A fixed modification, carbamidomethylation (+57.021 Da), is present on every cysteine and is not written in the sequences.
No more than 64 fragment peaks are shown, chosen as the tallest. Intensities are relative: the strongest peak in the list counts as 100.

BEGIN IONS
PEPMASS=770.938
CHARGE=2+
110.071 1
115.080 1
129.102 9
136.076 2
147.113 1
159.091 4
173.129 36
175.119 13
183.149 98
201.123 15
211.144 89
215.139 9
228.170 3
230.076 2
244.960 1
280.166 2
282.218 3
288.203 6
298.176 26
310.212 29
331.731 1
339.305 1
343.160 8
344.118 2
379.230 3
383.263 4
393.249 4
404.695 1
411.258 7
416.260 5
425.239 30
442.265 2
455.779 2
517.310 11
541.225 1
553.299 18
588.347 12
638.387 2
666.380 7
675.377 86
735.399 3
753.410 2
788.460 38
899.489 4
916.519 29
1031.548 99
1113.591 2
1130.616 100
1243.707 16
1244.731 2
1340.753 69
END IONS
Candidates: {"SLPIVDQISATQIR": "very high, 99%"}
Chemical formula: C67H117N19O22; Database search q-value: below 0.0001; Protein match: 3-isopropylmalate dehydratase (leuC1, A0A060HE79); Residues: 74-87; Protein's organism: Nitrososphaera viennensis
Labelled peaks: a2 = 173.129 | y1 = 175.119 | int(LP-CO) = 183.149 | b2 = 201.123 | int(LP) = 211.144 | b3-H2O = 280.166 | y2 = 288.203 | b3 = 298.176 | int(PIV) = 310.212 | int(VDQ) = 343.160 | a4 = 383.263 | b4-H2O = 393.249 | b4 = 411.258 | y3 = 416.260 | int(PIVD) = 425.239 | y4 = 517.310 | int(PIVDQ) = 553.299 | y5 = 588.347 | int(PIVDQI) = 666.380 | y6 = 675.377 | b7-H2O = 735.399 | b7 = 753.410 | y7 = 788.460 | y8-NH3 = 899.489 | y8 = 916.519 | y9 = 1031.548 | y10-NH3 = 1113.591 | y10 = 1130.616 | y11 = 1243.707 | y12 = 1340.753

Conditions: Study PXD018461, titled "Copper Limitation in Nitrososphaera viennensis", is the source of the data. Sample from Nitrososphaera viennensis EN76. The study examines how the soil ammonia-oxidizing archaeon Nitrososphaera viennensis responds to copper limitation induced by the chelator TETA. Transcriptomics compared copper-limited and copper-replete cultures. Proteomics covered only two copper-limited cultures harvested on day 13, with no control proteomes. Recorded for this sample: strain: EN76; material: cells; treatment: copper limitation (TETA chelator); time: 13 days; extract: TRIzol protein extract. Digest: trypsin. Instrument = Q Exactive Plus. Note that fragments of known charge are reported as if singly charged.